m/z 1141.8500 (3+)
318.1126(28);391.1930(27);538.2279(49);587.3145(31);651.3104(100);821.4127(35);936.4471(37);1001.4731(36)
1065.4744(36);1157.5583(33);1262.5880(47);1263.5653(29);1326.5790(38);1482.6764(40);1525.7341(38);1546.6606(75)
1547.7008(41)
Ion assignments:
| m/z | ion |
|---|---|
| 391.19 | y3 |
| 538.23 | y4 |
| 651.31 | y5 |
| 821.41 | y7 |
| 936.45 | y8 |
| 1065.47 | y9 |
| 1326.58 | y11 |
| 1546.66 | y13 |
| 1263.57 | y21^2 |
| 318.11 | b3 |
| 587.31 | y5-CH4SO |
| 1262.59 | y11-CH4SO |
| 1482.68 | y13-CH4SO |
Peptide matches:
#1 GEMALGQNPVVAYMTWEGYNFEDAVIM(ox)SER (90%)
Modified residues: oxidation on M27; Elemental formula: C150H223N37O49S3; Monoisotopic mass: 3422.5258 Da; Error: +0.7 ppm; Explained intensity: 80%; Backbone bonds with an ion: 10 of 29; From protein: DNA-directed RNA polymerase subunit beta (rpoB, Q8DS46); Location: 747-776; Organism: Streptococcus mutans; Observed mass: 3422.528 Da; Residues the ladder does not order: G1-M3, A4-P9, V10-E17, G18-Y19, N20-F21, A24-V25, S28-R30

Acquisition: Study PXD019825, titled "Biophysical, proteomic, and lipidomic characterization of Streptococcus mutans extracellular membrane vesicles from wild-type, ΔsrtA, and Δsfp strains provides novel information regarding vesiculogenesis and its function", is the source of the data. Taxon: Streptococcus mutans serotype C. The proteins were cleaved with trypsin. Measurements were performed with Q Exactive HF as the instrument.